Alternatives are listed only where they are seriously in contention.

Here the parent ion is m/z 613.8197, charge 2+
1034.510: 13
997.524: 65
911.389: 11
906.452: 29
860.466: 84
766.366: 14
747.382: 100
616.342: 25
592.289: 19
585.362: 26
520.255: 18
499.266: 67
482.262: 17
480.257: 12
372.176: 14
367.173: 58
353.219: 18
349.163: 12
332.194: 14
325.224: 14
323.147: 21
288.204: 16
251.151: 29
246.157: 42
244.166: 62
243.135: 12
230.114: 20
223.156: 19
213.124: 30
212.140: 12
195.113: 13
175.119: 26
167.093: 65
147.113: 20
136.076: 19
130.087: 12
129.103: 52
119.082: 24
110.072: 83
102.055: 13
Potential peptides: {"TQHLMQIEAR": "very high"}
Share of listed intensity explained: 56% | From protein: Protocadherin-like protein (LOC116305383, A0A6P8IZC5) | Protein positions: 2190-2199 | Residues whose order the peaks leave open: T1-Q2, Q6-E8
Matched peaks: 102.055 imm(E); 110.072 imm(H); 175.119 y1; 223.156 internal HL-CO; 230.114 b2; 243.135 internal IE; 246.157 y2; 251.151 internal HL; 349.163 b3-H2O; 367.173 b3; 480.257 b4; 499.266 y8^2; 616.342 y5; 747.382 y6; 860.466 y7; 997.524 y8; 1034.510 b9-H2O

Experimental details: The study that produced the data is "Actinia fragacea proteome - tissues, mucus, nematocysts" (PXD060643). The sample was obtained from Actinia fragacea. The sample: extract: SDT buffer protein extract, trypsin digest. Proteins were cut into peptides with trypsin. Measured on Q Exactive HF (HCD).